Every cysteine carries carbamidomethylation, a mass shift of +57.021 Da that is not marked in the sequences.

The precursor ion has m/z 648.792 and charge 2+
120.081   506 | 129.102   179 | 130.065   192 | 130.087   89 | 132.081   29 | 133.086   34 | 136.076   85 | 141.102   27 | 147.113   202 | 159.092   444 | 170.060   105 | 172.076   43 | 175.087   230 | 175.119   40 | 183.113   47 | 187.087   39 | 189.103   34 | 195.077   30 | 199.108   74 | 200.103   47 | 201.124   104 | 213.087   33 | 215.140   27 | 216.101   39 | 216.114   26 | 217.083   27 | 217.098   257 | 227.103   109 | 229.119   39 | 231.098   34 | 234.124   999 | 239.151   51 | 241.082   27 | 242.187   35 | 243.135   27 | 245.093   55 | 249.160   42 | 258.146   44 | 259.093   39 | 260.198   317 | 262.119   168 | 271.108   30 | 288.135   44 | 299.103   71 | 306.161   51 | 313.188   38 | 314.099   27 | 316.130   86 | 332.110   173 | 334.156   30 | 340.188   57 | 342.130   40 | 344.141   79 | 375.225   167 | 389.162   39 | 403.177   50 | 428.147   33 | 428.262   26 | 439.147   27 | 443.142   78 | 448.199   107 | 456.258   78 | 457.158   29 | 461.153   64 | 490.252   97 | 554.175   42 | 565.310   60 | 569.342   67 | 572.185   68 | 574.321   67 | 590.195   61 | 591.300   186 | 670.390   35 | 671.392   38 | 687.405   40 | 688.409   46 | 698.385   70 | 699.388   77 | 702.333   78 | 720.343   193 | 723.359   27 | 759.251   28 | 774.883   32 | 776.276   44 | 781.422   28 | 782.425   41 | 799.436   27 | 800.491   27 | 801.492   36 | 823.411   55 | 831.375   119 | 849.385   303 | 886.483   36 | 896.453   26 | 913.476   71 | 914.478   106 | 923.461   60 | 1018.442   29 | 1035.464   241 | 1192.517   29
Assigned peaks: 147.113 y_1 +K, 260.198 y_2 +L, 375.225 y_3 +D, 490.252 y_4 +D, 591.300 y_5 +T, 720.343 y_6 +E, 849.385 y_7 +E, 1035.464 y_8 +W, 262.119 b_2 +NF, 448.199 b_3 +W, 129.102 y_1-H2O, 130.087 y_1-NH3, 242.187 y_2-H2O, 702.333 y_6-H2O, 831.375 y_7-H2O, 1018.442 y_8-NH3, 245.093 b_2-NH3, 234.124 a_2, 201.124 DL-CO internal, 213.087 ET-H2O internal, 217.083 TD internal, 229.119 DL internal, 231.098 ET internal, 241.082 EE-H2O internal, 259.093 EE internal, 288.135 WE-CO internal, 306.161 FW-CO internal, 314.099 TDD-H2O internal, 316.130 WE internal, 332.110 TDD internal, 334.156 FW internal, 461.153 ETDD internal, 120.081 Imm-F, 159.092 Imm-W
Leading candidate: NFWEETDDLK, very strong, 99%
Source protein: Nickel ABC transporter, periplasmic nickel-binding protein (nikA, D5RAX1)
Protein positions: 411-420
Organism: Fusobacterium nucleatum
Neutral mass: 1295.569 Da
Stretches of unproven order: N1-F2

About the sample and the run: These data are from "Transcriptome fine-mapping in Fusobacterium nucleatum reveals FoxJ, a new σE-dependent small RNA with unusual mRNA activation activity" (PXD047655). The sample is from Fusobacterium nucleatum subsp. nucleatum ATCC 23726. Gel band excision with in-gel trypsin digestion, or reduction/alkylation, acetone precipitation, Lys-C/trypsin digestion of total protein; nanoLC-MS/MS on Orbitrap Fusion ETD with EASY-nLC 1000; MaxQuant label-free quantification. Sample details: strain: ATCC 23726; material: cells; genome: NZ_CP028109.1. For digestion, trypsin was used. Spectra from Orbitrap Fusion, fragmentation method HCD.